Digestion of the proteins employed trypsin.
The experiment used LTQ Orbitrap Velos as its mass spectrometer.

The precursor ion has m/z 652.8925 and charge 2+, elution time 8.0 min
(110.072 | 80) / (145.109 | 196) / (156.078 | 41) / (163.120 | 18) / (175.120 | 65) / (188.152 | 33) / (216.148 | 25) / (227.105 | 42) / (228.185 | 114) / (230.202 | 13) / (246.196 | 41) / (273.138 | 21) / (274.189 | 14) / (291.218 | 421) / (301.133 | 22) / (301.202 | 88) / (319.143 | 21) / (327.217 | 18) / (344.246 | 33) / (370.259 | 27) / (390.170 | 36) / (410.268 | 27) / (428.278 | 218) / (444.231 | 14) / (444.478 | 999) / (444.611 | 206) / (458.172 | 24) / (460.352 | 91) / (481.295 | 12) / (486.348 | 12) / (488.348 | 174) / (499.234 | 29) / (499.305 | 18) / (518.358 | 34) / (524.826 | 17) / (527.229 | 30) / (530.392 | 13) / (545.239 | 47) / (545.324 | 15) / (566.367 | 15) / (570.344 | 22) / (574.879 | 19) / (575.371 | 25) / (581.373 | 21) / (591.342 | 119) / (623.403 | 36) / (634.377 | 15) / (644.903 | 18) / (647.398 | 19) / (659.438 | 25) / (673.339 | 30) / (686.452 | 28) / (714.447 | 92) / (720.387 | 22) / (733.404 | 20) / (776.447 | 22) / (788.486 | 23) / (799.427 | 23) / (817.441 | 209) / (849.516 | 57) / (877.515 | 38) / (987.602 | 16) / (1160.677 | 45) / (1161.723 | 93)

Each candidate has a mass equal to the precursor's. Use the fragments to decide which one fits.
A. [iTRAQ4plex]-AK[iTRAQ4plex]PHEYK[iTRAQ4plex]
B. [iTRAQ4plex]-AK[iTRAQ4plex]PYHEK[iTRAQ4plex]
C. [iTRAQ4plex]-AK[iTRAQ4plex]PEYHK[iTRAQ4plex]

Candidate C, [iTRAQ4plex]-AK[iTRAQ4plex]PEYHK[iTRAQ4plex].

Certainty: secure, 99%
Matched peaks:
| m/z | ion |
|---|---|
| 291.218 | y1+ |
| 428.278 | y2+ |
| 591.342 | y3+ |
| 720.387 | y4+ |
| 817.441 | y5+ |
| 545.324 | y6++ |
| 216.148 | b1+ |
| 488.348 | b2+ |
| 714.447 | b4+ |
| 877.515 | b5+ |
| 274.189 | y1-NH3+ |
| 410.268 | y2-H2O+ |
| 799.427 | y5-H2O+ |
| 188.152 | a1+ |
| 460.352 | a2+ |
| 686.452 | a4+ |
| 849.516 | a5+ |
| 390.170 | int. PEY |
| 481.295 | int. K[iTRAQ4plex]PE-H2O |
| 499.305 | int. K[iTRAQ4plex]PE |
| 527.229 | int. PEYH |
| 110.072 | Imm-H |